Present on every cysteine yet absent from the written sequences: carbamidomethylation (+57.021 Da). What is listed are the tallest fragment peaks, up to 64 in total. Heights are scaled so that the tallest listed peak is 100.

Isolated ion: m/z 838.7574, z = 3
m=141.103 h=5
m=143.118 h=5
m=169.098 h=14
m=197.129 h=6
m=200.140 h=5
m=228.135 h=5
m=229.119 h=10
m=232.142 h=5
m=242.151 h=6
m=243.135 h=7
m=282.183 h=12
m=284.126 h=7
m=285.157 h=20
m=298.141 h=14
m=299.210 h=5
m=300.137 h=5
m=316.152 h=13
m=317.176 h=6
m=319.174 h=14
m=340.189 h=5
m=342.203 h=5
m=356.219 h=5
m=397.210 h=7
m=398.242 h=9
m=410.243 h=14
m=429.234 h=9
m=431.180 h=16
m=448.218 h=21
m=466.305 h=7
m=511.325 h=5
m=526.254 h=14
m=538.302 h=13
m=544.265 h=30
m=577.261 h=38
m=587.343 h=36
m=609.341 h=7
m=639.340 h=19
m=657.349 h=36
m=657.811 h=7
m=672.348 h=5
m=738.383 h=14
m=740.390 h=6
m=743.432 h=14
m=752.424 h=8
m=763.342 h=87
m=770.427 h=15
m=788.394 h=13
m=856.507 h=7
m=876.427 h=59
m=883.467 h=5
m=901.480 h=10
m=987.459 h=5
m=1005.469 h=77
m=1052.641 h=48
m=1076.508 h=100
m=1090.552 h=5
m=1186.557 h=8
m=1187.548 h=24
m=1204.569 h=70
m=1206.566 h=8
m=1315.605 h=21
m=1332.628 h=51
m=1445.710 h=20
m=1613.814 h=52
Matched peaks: y2 +GR at 232.14, y3 +S at 319.17, y4 +E at 448.22, y5 +E at 577.26, y6 +W at 763.34, y7 +L at 876.43, y8 +E at 1005.47, y9 +A at 1076.51, y10 +Q at 1204.57, y11 +Q at 1332.63, y12 +L at 1445.71, y14 +PA at 1613.81, b2 +ID at 229.12, b3 +S at 316.15, b5 +VE at 544.27, b6 +I at 657.35, b7 +L at 770.43, b8 +M at 901.48, y8-H2O at 987.46, y10-H2O at 1186.56, y10-NH3 at 1187.55, y11-NH3 at 1315.61, y11-H2O++ at 657.81, b3-H2O at 298.14, b4-H2O at 397.21, b5-H2O at 526.25, b6-H2O at 639.34, b7-H2O at 752.42, b8-H2O at 883.47, int. PA-CO at 141.10, int. PA at 169.10, int. LQ at 242.15, int. EI at 243.14, int. PAL at 282.18, int. MPA at 300.14, int. VEI at 342.20, int. EIL at 356.22, int. PALQ at 410.24, int. SVEI at 429.23, int. DSVE at 431.18, int. PALQQ at 538.30, int. PALQQA at 609.34
Top candidate: IDSVEILMPALQQAELWEESGR, probability 99%
Elemental formula: C110H176N28O37S
Calculated mass: 2513.2472 Da
Matched intensity: 80%
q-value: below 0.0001
Organism: Staphylococcus aureus
Observed mass: 2513.250 Da
Order not shown by the fragments: I1-D2, V4-E5, P9-A10, G21-R22
Likely interfering peptide: GINIIIAGAGGAAHLPGMVASLTTLPVIGVPIETK (4+, m/z 838.73): b3 at 285.16, b4 at 398.24, b5 at 511.33, y5 at 587.34, y7 at 743.43, y10 at 1052.64

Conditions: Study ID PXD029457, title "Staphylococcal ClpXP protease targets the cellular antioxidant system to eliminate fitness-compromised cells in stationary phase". Species of origin: Staphylococcus aureus. Protease used: trypsin. Data were collected on Orbitrap Fusion Lumos.